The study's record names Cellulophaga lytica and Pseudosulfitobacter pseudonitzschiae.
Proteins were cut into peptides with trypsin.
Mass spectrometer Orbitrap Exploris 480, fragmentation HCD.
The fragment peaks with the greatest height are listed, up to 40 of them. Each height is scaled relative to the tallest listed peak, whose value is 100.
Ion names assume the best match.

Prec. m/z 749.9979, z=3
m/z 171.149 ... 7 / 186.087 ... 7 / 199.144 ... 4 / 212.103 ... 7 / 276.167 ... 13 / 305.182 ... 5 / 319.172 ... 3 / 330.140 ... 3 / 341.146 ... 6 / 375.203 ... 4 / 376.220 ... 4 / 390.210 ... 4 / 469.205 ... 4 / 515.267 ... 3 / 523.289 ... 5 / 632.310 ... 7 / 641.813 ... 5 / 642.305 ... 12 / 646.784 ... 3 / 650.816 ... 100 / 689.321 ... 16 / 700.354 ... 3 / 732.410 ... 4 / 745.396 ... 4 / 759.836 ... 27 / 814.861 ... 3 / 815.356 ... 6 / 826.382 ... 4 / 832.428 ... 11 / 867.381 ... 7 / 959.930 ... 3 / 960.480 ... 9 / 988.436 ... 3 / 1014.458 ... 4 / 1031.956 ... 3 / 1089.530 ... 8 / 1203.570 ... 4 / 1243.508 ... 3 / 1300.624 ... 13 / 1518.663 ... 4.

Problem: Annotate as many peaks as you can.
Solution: 759.836: y13(2+) | 689.321: y6 | 276.167: y2 | 186.087: b2 | 867.381: y15(2+) | 815.356: y14-17(2+) | 1518.663: y13 | 826.382: y7 | 1014.458: y9 | 988.436: y18(2+) | 814.861: y14-18(2+) | 330.140: b4 | 1031.956: y19(2+) | 646.784: y11(2+) | 959.930: y17(2+)

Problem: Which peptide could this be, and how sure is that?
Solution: ANSGGQSQPEFMSTHPSNDTR
Confidence in the match: 0.99
Further peaks fit a co-eluting peptide: VVPNEQSLNQASGR, charge 2, m/z 749.89; its peaks: 199.144: b2 | 319.172: y3 | 390.210: y4 | 632.310: y6 | 745.396: y7 | 832.428: y8 | 960.480: y9 | 1089.530: y10 | 1203.570: y11 | 1300.624: y12